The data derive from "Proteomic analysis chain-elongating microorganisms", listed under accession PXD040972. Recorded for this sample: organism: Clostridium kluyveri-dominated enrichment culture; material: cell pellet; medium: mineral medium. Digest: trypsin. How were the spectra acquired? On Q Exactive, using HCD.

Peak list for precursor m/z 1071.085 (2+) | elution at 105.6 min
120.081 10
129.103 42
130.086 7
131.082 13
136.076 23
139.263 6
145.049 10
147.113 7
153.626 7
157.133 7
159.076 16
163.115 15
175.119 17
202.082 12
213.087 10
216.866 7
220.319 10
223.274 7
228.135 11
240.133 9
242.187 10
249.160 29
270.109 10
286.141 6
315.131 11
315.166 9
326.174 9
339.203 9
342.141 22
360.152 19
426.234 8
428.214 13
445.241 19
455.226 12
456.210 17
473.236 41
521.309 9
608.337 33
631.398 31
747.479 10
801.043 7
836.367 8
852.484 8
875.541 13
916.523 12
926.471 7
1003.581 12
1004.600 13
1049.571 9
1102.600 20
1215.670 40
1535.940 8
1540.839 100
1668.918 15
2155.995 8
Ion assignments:
175.119: y1 +R
631.398: y5
916.523: y8 +GLD
1102.600: y10 +GE
1215.670: y11 +L
608.337: y11^2+
1540.839: y14 +PEV
1668.918: y15 +K
159.076: b2 +SA
360.152: b4 +SN
473.236: b5 +L
342.141: b4-H2O
455.226: b5-H2O
456.210: b5-NH3
131.082: a2
445.241: a5
202.082: internal-SN
228.135: internal-NL
242.187: internal-LK
286.141: internal-GLD
315.166: internal-SNL
326.174: internal-PEV
Candidate: SASNLKPEVLGEGLDIMIVR [90%]
Calculated monoisotopic mass: 2140.1562 Da
Intensity explained: 57%
Bonds covered: 9 of 19
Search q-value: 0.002
Neutral mass: 2140.155 Da